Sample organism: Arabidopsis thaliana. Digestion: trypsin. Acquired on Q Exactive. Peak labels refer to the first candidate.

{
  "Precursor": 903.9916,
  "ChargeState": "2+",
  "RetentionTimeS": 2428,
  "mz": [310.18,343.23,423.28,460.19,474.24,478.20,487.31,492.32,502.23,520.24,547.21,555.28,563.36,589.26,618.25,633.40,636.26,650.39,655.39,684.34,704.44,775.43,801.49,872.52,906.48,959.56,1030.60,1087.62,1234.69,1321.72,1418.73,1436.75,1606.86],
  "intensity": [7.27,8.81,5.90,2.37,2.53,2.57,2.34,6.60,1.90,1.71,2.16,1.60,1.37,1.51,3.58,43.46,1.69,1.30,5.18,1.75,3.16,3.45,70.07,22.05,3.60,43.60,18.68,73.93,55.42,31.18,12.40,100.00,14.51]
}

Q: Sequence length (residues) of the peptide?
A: Its length is 18 residues.

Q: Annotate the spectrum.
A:
* 633.40 = y5
* 704.44 = y6 +A
* 801.49 = y7 +P
* 872.52 = y8 +A
* 959.56 = y9 +S
* 1030.60 = y10 +A
* 1087.62 = y11 +G
* 1234.69 = y12 +F
* 1321.72 = y13 +S
* 1436.75 = y14 +N[Deamidated]
* 775.43 = y15++ +I
* 1606.86 = y16 +G
* 1418.73 = y14-H2O
* 555.28 = b6-H2O
* 492.32 = internal-PAPLL
* 655.39 = internal-PAPLLY

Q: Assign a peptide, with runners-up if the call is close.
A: SIGIN[Deamidated]SFGASAPAPLLYK (almost certain, 99%)

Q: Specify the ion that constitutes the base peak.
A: The peak at m/z 1436.75 comes from y14, that is, the last 14 residues (NSFGASAPAPLLYK), charge 1+.

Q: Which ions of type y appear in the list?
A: y5, y6, y7, y8, y9, y10, y11, y12, y13, y14, y15 and y16.